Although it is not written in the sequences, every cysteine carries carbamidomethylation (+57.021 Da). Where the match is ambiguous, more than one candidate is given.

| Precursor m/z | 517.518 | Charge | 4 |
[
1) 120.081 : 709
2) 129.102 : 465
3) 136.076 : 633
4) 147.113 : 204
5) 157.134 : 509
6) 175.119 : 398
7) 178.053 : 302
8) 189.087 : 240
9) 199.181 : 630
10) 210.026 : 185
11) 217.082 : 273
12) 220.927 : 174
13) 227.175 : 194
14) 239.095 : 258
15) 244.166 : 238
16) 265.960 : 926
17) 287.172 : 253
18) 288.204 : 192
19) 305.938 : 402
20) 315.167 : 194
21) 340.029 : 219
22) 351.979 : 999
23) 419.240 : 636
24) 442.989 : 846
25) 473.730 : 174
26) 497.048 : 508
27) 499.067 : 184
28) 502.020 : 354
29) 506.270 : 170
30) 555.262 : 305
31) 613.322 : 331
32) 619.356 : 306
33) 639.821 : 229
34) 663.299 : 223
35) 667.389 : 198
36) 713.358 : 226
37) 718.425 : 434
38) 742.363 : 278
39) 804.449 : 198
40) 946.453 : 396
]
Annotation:
- 175.119: y1 +R
- 288.204: y2 +I
- 667.389: y5 +HLE
- 804.449: y6 +H
- 639.821: y10(2+)
- 713.358: y11(2+) +F
- 157.134: a2
- 244.166: a3
- 120.081: imm F
Putative peptide: AISEQLFCSQVHHLEIR, probability 90%
Calculated mass: 2066.0367 Da
Share of listed intensity explained: 20%
Organism: Homo sapiens
Looks chimeric with: SGGIVISPFR/2 at m/z 516.80, with b4 315.167, y3 419.240, y4 506.270, y5 619.356, y6 718.425

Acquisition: The sample under study is from Homo sapiens. Recorded for this sample: material: oocyte (single cell); time: germinal vesicle stage; treatment: none (immature). The proteins had been digested by trypsin. Instrument used: Q Exactive HF. Fragmentation used: HCD.